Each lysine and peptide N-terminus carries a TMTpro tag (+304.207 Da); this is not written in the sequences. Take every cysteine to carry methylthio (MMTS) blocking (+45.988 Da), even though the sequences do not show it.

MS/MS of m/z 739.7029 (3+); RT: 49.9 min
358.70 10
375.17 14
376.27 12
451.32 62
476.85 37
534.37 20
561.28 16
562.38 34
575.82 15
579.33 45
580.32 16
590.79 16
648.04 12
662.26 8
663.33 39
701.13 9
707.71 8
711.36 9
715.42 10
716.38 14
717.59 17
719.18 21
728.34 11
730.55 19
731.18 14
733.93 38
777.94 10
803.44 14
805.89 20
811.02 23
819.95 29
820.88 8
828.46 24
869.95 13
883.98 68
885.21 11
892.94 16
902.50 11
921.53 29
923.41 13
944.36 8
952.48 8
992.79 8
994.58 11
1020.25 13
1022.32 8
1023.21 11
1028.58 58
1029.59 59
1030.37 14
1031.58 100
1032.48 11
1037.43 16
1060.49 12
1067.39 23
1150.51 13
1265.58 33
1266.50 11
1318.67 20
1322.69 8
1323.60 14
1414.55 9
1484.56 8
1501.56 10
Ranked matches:
1. AGETPYNIDCSHQK [99%]
Molecular formula: C82[13C]14H151N21[15N]4O30S2
Error: +0.8 ppm
Cleavages seen: 12 of 13
Protein: Kinase D-interacting substrate of 220 kDa (KIDINS220, Q9ULH0)
Location: 403-416
Measured neutral mass: 2216.087 Da
Residues the ladder does not order: P5-Y6
Explained peaks:
358.70 10 y3++
375.17 14 n/a
376.27 12 n/a
451.32 62 y1
476.85 37 y5++
534.37 20 y6++ or a3
561.28 16 n/a
562.38 34 b3
575.82 15 b8++
579.33 45 y2
580.32 16 y2 13C
590.79 16 y7++
648.04 12 y8++
662.26 8 n/a
663.33 39 b4
701.13 9 n/a
707.71 8 b10++
711.36 9 n/a
715.42 10 n/a
716.38 14 y3
717.59 17 n/a
719.18 21 n/a
728.34 11 n/a
730.55 19 n/a
731.18 14 n/a
733.93 38 precursor-H2O+++
777.94 10 y10++
803.44 14 y4
805.89 20 n/a
811.02 23 b12-H2O++
819.95 29 n/a
820.88 8 n/a
828.46 24 y11++
869.95 13 n/a
883.98 68 b13++
885.21 11 n/a
892.94 16 y12++
902.50 11 n/a
921.53 29 y13++
923.41 13 b6
944.36 8 n/a
952.48 8 y5
992.79 8 n/a
994.58 11 n/a
1020.25 13 n/a
1022.32 8 n/a
1023.21 11 n/a
1028.58 58 n/a
1029.59 59 n/a
1030.37 14 n/a
1031.58 100 n/a
1032.48 11 n/a
1037.43 16 b7
1060.49 12 n/a
1067.39 23 y6
1150.51 13 b8
1265.58 33 b9
1266.50 11 b9 13C
1318.67 20 n/a
1322.69 8 n/a
1323.60 14 n/a
1414.55 9 b10
1484.56 8 b11-NH3
1501.56 10 b11

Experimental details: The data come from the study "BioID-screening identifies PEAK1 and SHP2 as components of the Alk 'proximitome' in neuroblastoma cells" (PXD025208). The sample was prepared from Homo sapiens. Recorded for this sample: strain: neuroblastoma cell line expressing inducible ALK-BirA*; material: cells; extract: streptavidin pull-down of biotinylated proteins. The digesting enzyme was trypsin. How were the spectra acquired? On Orbitrap Fusion Lumos, using CID. MS2 resolution: low (0.5 m/z tolerance).